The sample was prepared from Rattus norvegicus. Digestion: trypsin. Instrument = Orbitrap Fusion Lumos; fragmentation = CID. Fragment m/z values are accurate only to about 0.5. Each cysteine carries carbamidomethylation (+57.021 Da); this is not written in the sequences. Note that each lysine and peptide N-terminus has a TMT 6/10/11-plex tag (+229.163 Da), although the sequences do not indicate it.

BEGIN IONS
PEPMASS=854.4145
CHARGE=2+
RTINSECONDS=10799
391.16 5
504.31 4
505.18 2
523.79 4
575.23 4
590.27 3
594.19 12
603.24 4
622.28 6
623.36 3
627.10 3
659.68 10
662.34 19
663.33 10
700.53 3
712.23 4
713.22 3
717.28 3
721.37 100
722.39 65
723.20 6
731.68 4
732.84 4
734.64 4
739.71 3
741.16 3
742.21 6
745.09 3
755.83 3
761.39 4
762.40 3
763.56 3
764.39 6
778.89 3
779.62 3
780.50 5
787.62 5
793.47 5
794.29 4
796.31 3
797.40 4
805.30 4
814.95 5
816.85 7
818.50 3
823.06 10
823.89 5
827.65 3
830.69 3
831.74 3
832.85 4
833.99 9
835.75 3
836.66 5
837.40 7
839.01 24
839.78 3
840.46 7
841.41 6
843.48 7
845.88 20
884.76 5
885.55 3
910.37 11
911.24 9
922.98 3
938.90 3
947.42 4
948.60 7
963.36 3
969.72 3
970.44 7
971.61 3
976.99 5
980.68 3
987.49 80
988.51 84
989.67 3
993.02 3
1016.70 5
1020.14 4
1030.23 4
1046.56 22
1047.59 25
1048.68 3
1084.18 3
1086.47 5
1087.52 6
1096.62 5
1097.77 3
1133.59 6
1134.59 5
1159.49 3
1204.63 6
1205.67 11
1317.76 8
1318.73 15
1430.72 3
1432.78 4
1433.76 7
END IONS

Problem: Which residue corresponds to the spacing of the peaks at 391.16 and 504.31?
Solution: The peaks are 113.15 apart, matching leucine or isoleucine (L/I) with residue mass 113.08.

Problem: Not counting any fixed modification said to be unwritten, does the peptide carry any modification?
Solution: None.

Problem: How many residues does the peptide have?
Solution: Its length is 13 residues.

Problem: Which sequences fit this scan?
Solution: DNYVPEVSALDQE
Probability correct: 0.99

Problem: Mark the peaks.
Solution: 391.16 y3; 504.31 y4; 575.23 y5; 594.19 a3; 622.28 b3; 623.36 b3 M+1; 662.34 y6; 663.33 y6 M+1; 721.37 b4; 761.39 y7; 818.50 b5; 947.42 b6; 970.44 y9-NH3; 971.61 y9-NH3 M+1; 987.49 y9; 1046.56 b7; 1086.47 y10; 1133.59 b8; 1204.63 b9; 1317.76 b10; 1432.78 b11

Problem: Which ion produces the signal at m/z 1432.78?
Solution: The peak at m/z 1432.78 is b11: the first 11 residues (DNYVPEVSALD), charge 1+.